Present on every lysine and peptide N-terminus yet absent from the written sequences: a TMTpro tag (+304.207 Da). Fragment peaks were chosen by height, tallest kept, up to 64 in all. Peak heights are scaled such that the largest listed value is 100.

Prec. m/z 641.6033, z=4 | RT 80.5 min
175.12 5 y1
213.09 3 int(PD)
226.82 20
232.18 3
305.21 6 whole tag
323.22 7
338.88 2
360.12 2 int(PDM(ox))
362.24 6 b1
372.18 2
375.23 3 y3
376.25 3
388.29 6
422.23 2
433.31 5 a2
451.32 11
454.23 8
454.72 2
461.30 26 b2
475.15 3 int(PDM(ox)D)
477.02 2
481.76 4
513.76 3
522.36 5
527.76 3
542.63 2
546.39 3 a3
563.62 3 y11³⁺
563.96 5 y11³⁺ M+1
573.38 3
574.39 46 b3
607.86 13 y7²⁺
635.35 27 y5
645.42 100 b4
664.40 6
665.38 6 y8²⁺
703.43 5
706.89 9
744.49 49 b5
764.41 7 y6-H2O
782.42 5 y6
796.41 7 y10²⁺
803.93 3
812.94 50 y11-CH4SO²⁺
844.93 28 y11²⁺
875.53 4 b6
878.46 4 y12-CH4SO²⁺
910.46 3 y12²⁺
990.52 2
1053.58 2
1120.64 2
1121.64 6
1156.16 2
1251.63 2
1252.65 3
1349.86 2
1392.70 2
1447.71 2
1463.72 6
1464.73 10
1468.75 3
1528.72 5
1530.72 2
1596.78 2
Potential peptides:
- GVLAVMPDM(ox)DKFPYTVR (prob. 0.99)
Elemental formula: C104[13C]14H189N23[15N]4O31S2; Monoisotopic mass: 2562.3835 Da; Share of listed intensity explained: 72%; Bond coverage: 13 of 16; Observed mass: 2562.384 Da; Stretches of unproven order: D8-M9, P13-Y14, T15-V16

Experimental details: Digestion: trypsin. Note that the instrument was Orbitrap Fusion Lumos.